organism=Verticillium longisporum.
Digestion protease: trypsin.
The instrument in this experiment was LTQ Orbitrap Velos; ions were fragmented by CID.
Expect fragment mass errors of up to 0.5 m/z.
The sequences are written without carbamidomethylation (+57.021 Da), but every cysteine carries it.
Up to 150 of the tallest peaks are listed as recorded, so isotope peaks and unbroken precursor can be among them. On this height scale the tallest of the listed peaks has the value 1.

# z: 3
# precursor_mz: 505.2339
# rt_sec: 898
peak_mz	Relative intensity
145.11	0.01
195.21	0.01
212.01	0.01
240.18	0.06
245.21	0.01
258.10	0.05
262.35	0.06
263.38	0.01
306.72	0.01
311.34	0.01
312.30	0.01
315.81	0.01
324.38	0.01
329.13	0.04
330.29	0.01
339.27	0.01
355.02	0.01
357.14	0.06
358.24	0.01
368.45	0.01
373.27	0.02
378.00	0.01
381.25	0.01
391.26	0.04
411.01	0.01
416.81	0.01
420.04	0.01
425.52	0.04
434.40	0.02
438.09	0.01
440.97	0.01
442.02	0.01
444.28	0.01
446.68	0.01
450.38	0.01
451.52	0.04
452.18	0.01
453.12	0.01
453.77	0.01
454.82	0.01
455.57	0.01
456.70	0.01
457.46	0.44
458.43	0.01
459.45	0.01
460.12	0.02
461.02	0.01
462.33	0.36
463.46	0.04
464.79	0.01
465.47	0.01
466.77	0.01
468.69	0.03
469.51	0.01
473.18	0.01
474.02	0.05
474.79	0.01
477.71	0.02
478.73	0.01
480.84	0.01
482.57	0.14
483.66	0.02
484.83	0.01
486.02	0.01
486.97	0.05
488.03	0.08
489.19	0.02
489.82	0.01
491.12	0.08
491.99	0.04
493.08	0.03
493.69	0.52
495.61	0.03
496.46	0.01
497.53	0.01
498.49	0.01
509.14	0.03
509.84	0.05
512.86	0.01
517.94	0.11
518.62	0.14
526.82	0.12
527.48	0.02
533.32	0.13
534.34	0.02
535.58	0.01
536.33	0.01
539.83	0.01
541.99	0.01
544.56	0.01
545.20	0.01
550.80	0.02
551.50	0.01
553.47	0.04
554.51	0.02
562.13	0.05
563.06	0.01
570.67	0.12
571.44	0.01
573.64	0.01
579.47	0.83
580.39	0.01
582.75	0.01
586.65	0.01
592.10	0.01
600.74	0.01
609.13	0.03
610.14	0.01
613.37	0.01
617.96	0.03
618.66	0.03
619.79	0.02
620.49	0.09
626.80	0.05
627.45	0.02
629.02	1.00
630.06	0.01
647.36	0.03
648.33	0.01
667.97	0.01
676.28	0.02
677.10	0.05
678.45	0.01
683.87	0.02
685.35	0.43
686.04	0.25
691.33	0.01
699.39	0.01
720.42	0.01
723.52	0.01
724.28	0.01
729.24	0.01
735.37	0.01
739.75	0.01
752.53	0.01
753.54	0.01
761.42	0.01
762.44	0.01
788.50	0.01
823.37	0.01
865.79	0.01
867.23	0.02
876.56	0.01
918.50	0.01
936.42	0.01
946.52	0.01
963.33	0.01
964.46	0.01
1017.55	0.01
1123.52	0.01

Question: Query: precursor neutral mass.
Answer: The expression (m/z − 1.00728) × 3 evaluates to 1512.680 Da.

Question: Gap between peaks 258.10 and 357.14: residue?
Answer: The observed gap, 99.04, agrees with the residue mass of valine (V), 99.07.

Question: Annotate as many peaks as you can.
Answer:
ion	m/z
y2	262.35
y3	391.26
y4	462.33
y5	533.32
y6	647.36
y11^2	579.47
y12^2	629.02
y13^2	685.35
y13^3	457.46
b3	258.10
b4	357.14
b10^2	491.12
b11^2	526.82
b13^2	626.80
y3-H2O	373.27
b3-H2O	240.18
b11-H2O^2	517.94
b11-NH3^2	518.62
y9^2 or b10-H2O^2	482.57
y11-H2O^2 or y11-NH3^2	570.67
b4 13C	358.24
y4 13C	463.46
y5 13C	534.34
y6 13C	648.33

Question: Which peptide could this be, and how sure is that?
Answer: GSLVGHSDNNAAEDK (99%)

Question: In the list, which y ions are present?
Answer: y2, y3, y4, y5, y6, y11, y12 and y13.